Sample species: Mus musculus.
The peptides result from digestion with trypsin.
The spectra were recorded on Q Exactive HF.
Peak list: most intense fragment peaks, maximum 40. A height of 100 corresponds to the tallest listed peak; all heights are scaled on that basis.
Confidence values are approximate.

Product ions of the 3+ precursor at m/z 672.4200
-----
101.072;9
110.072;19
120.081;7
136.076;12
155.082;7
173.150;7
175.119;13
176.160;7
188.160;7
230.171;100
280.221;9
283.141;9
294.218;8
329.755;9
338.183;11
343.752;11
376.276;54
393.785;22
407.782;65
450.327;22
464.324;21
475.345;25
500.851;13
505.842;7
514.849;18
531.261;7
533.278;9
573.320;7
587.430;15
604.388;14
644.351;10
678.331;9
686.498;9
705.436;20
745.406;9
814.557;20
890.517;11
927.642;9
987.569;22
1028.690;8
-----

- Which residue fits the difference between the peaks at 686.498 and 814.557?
  That is a gap of 128.059, so it matches glutamine (Q) (residue mass 128.059).

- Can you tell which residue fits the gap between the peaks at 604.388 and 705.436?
  Measured gap 101.048 versus residue mass 101.048: a match to threonine (T).

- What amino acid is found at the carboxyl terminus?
  It is lysine (K).

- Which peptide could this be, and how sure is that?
  [TMT6plex]-K[TMT6plex]VQLTPGQTEVK[TMT6plex]
Match confidence: 0.90

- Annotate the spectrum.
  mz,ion
101.072,immonium Q
155.082,int. PG
230.171,whole tag
283.141,int. PGQ
294.218,b1++
343.752,b2++
376.276,y1
407.782,b3++
464.324,b4++
475.345,y2
505.842,b5-H2O++
514.849,b5++
587.430,b1
604.388,y3
686.498,b2
705.436,y4
814.557,b3
890.517,y6
927.642,b4
987.569,y7
1028.690,b5

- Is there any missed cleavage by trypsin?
  The chain stayed uncut after K1, which makes 1.

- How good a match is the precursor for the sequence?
  Error in ppm: -0.7 (calculated m/z 672.4204).

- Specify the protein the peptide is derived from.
  E3 ubiquitin-protein ligase UBR4 (Ubr4, A2AN08), residues 3614 to 3625.

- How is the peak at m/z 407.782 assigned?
  The signal at m/z 407.782 is annotated b3++: the first 3 residues (KVQ), charge 2+.